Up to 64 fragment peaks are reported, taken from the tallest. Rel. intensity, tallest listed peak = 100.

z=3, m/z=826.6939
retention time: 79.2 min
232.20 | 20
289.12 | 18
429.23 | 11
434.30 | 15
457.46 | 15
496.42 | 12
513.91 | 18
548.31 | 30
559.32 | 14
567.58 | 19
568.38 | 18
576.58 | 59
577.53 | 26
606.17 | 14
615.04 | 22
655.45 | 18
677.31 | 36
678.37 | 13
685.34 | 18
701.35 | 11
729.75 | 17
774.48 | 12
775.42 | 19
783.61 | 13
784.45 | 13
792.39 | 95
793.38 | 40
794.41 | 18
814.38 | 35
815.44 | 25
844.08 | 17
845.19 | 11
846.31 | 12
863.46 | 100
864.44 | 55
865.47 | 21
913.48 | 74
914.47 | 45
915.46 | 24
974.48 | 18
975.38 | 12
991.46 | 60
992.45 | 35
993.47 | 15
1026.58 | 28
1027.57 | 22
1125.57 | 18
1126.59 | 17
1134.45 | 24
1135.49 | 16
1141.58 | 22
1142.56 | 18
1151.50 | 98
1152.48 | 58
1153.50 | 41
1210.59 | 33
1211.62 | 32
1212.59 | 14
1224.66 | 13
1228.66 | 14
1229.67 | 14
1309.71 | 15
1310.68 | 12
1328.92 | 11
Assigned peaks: 232.20 is y2 +GR; 434.30 is y4 +SD; 548.31 is y5 +N; 677.31 is y6 +E; 792.39 is y7 +D; 863.46 is y8 +A; 991.46 is y9 +Q; 496.42 is y9^2; 1151.50 is y10 +C[Carbamidomethyl]; 783.61 is y14^2; 685.34 is b7; 814.38 is b8 +E; 913.48 is b9 +V; 1026.58 is b10 +L; 1141.58 is b11 +D; 1228.66 is b12 +S; 615.04 is b12^2; 844.08 is b16^2; 974.48 is y9-NH3; 1134.45 is y10-NH3; 1210.59 is b12-H2O; 1309.71 is b13-H2O; 655.45 is b13-H2O^2; 774.48 is y14-H2O^2 or y7-H2O; 678.37 is y6 M+1; 793.38 is y7 M+1; 864.44 is y8 M+1; 914.47 is b9 M+1; 975.38 is y9-NH3 M+1; 992.45 is y9 M+1; 1027.57 is b10 M+1; 1135.49 is y10-NH3 M+1; 1142.56 is b11 M+1; 1152.48 is y10 M+1; 1310.68 is b13-H2O M+1
Best candidate: IAAEGDQEVLDSVC[Carbamidomethyl]QADENSDGR - 0.99
Chemical formula: C97H156N30O44S | Calculated monoisotopic mass: 2477.0612 Da | Share of listed intensity explained: 68% | Protein's organism: Homo sapiens | Precursor neutral mass: 2477.060 Da | Termini: one end was not made by the enzyme | Order taken from the database: I1-Q7, S20-D21, G22-R23

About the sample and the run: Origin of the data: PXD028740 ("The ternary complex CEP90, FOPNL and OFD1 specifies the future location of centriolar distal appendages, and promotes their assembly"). Source organism: Homo sapiens. Sample details: strain: HEK293 Flp-In T-REx; material: centrosome-nucleus complexes; extract: streptavidin pull-down (BioID). The peptides come from proteins digested with trypsin. Instrument: Orbitrap Fusion (fragmentation by CID). MS2 resolution: low (0.5 m/z tolerance).